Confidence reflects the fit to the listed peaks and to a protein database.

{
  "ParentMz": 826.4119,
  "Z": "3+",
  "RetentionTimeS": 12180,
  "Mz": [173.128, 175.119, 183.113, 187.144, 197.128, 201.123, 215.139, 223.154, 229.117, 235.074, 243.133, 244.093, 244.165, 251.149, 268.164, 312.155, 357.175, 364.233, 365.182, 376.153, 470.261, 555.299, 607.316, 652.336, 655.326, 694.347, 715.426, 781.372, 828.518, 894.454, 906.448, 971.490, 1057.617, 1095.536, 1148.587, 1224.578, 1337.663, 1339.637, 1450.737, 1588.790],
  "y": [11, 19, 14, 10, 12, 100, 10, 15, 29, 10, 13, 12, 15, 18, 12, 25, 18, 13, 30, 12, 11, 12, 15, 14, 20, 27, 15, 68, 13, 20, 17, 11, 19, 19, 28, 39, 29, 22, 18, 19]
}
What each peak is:
  201.123 a2
  781.372 y7
  1224.578 y11
  365.182 y3
  1337.663 y12
  229.117 b2
  694.347 y6
  312.155 b3-CH4SO
  894.454 y8
  1095.536 y10
  251.149 IH internal
  1450.737 y13
  357.175 IEN internal
  223.154 IH-CO internal
  607.316 y5
  243.133 IE internal
  364.233 IHI internal
  376.153 b3
  244.093 EN internal
  470.261 IIEN internal
  235.074 M[+15.9949]S internal
  215.139 IE-CO internal
Best candidate: DLM[+15.9949]SGTGVIHIIENSISSLESMK (high)
Modifications: oxidation on M3 | Formula: C104H177N27O38S2 | Precursor error: -2.0 ppm | Intensity explained: 66% | Cleavages seen: 11 of 22 | Source protein: Transforming growth factor-beta-induced protein ig-h3 (A0A3Q0KT37) | Residues: 341-363 | Species: Schistosoma mansoni

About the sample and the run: Sampled organism(s): Schistosoma mansoni. Experimental condition: material: male head; time: adult, 45 days after mouse infection; sex: male. Digestion of the proteins employed trypsin.